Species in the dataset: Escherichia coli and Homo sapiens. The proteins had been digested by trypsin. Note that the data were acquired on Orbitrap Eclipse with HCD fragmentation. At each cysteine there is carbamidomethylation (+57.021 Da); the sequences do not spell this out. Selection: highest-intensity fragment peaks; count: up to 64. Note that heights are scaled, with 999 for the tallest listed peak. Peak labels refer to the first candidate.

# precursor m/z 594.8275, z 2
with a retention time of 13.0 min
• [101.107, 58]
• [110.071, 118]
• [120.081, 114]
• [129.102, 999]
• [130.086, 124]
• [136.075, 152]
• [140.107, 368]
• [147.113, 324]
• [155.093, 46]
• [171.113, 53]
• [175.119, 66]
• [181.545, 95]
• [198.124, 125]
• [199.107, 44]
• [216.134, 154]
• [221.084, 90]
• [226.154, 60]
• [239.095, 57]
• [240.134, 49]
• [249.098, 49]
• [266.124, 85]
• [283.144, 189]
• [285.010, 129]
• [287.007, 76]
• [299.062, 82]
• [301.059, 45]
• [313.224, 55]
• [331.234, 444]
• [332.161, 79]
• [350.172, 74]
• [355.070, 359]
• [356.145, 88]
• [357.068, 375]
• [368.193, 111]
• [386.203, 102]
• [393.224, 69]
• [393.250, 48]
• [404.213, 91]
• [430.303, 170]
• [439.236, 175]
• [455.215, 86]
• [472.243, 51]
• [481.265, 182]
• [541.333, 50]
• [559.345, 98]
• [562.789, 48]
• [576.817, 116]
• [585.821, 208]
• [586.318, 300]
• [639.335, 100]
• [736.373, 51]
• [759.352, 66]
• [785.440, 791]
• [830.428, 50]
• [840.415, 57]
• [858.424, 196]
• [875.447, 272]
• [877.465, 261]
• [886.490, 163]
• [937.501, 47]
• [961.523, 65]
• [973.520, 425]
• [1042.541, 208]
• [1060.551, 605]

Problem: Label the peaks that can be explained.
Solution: 147.113 y1 +K; 331.234 y2 +K(+56.03); 430.303 y3 +V; 559.345 y4 +E; 785.440 y6 +PE; 393.224 y6²⁺; 886.490 y7 +T; 973.520 y8 +S; 1060.551 y9 +S; 216.134 b2 +KS; 404.213 b4 +ST; 759.352 b7 +PEE; 858.424 b8 +V; 1042.541 b9 +K(+56.03); 129.102 y1-H2O; 130.086 y1-NH3; 313.224 y2-H2O; 541.333 y4-H2O; 198.124 b2-H2O; 199.107 b2-NH3; 386.203 b4-H2O; 840.415 b8-H2O; 101.107 a1; 830.428 a8; 585.821 parent-H2O²⁺; 586.318 parent-NH3²⁺; 356.145 int PEE; 455.215 int PEEV; 639.335 int PEEVK(+56.03)

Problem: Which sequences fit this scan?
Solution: KSSTPEEVK(+56.03)K - very likely, 90%

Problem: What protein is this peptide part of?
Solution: Cofilin-1 (CFL1, P23528, Homo sapiens), residues 22 to 31.

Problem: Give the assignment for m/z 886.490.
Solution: The identity of the m/z 886.490 peak is y7: the last 7 residues (TPEEVKK), charge 1+.